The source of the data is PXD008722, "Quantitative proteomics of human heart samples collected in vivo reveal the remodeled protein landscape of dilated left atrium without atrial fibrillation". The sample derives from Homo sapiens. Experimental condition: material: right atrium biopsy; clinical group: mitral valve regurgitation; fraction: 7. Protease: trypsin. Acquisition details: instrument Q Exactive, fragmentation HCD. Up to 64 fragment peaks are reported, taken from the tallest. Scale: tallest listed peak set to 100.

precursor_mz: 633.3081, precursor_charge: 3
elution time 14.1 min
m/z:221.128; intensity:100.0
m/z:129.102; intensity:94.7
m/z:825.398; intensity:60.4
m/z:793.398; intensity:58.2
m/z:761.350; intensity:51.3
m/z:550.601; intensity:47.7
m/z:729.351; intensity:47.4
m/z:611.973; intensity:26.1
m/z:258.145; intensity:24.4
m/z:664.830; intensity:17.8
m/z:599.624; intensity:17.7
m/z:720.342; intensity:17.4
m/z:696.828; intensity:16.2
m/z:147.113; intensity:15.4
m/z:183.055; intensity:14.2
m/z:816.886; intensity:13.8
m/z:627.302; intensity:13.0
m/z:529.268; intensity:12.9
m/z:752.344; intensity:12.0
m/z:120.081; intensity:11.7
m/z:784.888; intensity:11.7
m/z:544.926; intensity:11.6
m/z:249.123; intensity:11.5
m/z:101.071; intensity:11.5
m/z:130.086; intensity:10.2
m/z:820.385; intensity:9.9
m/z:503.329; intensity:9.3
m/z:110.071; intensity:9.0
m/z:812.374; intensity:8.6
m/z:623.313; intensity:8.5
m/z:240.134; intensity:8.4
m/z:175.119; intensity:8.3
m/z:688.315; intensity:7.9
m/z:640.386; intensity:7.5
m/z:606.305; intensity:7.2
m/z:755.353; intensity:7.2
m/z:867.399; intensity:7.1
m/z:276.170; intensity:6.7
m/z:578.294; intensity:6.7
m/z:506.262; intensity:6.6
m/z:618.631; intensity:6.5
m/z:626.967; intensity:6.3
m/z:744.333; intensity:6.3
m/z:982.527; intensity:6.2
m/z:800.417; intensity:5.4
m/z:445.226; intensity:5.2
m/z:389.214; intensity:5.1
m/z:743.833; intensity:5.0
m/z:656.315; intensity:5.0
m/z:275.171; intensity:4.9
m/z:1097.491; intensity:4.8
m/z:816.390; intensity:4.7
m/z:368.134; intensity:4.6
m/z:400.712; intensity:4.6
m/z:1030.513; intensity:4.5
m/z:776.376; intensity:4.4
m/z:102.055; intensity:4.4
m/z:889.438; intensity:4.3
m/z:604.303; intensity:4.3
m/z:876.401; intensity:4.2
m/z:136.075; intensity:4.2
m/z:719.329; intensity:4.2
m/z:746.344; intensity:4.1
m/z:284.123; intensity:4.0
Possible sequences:
- TFKEM(+15.99)LQDRESQNQK [confident]
Theoretical neutral mass: 1896.9000 Da
Error: +1.3 ppm
Share of listed intensity explained: 78%
Precursor neutral mass: 1896.902 Da
Order not fixed by the main ion series: L6-D8, R9-E10, S11-Q12
Matched peaks:
m/z:221.128; intensity:100.0; label:a2
m/z:129.102; intensity:94.7; label:y1-H2O
m/z:825.398; intensity:60.4; label:y13^2+
m/z:793.398; intensity:58.2; label:y13-CH4SO^2+
m/z:761.350; intensity:51.3; label:y12^2+
m/z:550.601; intensity:47.7; label:y13^3+
m/z:729.351; intensity:47.4; label:y12-CH4SO^2+
m/z:611.973; intensity:26.1; label:prec-CH4SO^3+
m/z:258.145; intensity:24.4; label:y2-NH3
m/z:664.830; intensity:17.8; label:y11-CH4SO^2+
m/z:599.624; intensity:17.7; label:y14^3+
m/z:720.342; intensity:17.4; label:?
m/z:696.828; intensity:16.2; label:y11^2+
m/z:147.113; intensity:15.4; label:y1
m/z:183.055; intensity:14.2; label:?
m/z:816.886; intensity:13.8; label:y13-NH3^2+
m/z:627.302; intensity:13.0; label:prec-H2O^3+
m/z:529.268; intensity:12.9; label:?
m/z:752.344; intensity:12.0; label:y12-H2O^2+
m/z:120.081; intensity:11.7; label:Imm-F
m/z:784.888; intensity:11.7; label:?
m/z:544.926; intensity:11.6; label:?
m/z:249.123; intensity:11.5; label:b2
m/z:101.071; intensity:11.5; label:Imm-Q
m/z:130.086; intensity:10.2; label:y1-NH3
m/z:820.385; intensity:9.9; label:?
m/z:503.329; intensity:9.3; label:?
m/z:110.071; intensity:9.0; label:?
m/z:812.374; intensity:8.6; label:b13^2+
m/z:623.313; intensity:8.5; label:y10^2+
m/z:240.134; intensity:8.4; label:?
m/z:175.119; intensity:8.3; label:?
m/z:688.315; intensity:7.9; label:y11-NH3^2+
m/z:640.386; intensity:7.5; label:?
m/z:606.305; intensity:7.2; label:?
m/z:755.353; intensity:7.2; label:b12^2+
m/z:867.399; intensity:7.1; label:b14-H2O^2+
m/z:276.170; intensity:6.7; label:int(FK)
m/z:578.294; intensity:6.7; label:?
m/z:506.262; intensity:6.6; label:b4
m/z:618.631; intensity:6.5; label:?
m/z:626.967; intensity:6.3; label:?
m/z:744.333; intensity:6.3; label:?
m/z:982.527; intensity:6.2; label:?
m/z:800.417; intensity:5.4; label:?
m/z:445.226; intensity:5.2; label:y7^2+
m/z:389.214; intensity:5.1; label:y3
m/z:743.833; intensity:5.0; label:?
m/z:656.315; intensity:5.0; label:?
m/z:275.171; intensity:4.9; label:y2
m/z:1097.491; intensity:4.8; label:?
m/z:816.390; intensity:4.7; label:y13-H2O^2+
m/z:368.134; intensity:4.6; label:?
m/z:400.712; intensity:4.6; label:?
m/z:1030.513; intensity:4.5; label:?
m/z:776.376; intensity:4.4; label:?
m/z:102.055; intensity:4.4; label:Imm-E
m/z:889.438; intensity:4.3; label:y7
m/z:604.303; intensity:4.3; label:y5
m/z:876.401; intensity:4.2; label:b14^2+
m/z:136.075; intensity:4.2; label:?
m/z:719.329; intensity:4.2; label:?
m/z:746.344; intensity:4.1; label:b12-H2O^2+
m/z:284.123; intensity:4.0; label:?